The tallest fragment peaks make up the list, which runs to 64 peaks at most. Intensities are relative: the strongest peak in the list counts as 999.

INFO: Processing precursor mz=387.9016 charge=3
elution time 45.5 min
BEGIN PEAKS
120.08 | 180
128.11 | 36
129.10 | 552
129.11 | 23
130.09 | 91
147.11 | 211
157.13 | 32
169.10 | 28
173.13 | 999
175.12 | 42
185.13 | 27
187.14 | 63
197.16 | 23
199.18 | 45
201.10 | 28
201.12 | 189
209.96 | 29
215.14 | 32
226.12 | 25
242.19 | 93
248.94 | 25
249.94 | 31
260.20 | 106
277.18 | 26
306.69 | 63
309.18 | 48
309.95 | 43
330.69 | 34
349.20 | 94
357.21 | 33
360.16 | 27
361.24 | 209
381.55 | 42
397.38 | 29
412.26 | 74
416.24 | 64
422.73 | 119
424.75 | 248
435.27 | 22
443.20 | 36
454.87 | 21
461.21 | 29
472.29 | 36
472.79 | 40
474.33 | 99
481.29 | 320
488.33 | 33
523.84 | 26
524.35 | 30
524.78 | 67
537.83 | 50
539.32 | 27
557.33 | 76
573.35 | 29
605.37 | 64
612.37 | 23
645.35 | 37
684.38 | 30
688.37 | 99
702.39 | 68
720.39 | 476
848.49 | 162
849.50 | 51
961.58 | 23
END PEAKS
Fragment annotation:
147.11,y1
260.20,y2
361.24,y3
474.33,y4
605.37,y5
720.39,y6
848.49,y7
424.75,y7(2+)
961.58,y8
481.29,y8(2+)
537.83,y9(2+)
201.12,b2
557.33,b5
688.37,b6
129.10,y1-H2O
130.09,y1-NH3
242.19,y2-H2O
702.39,y6-H2O
416.24,y7-NH3(2+)
472.29,y8-H2O(2+)
539.32,b5-H2O
173.13,a2
187.14,int. LT-CO
215.14,int. LT
357.21,int. LKD
360.16,int. DML
461.21,int. DMLT
472.79,y8-H2O(2+) isotope
Best candidate: SLLKDMLTLK
Certainty: 99%
Modified residues: none
Theoretical neutral mass: 1160.6839 Da
Error: -0.8 ppm
Matched intensity: 74%
Residues the ladder does not order: none

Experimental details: Recorded for this sample: run type: standard. Fragmentation used: HCD. These are synthetic peptides, not a digest.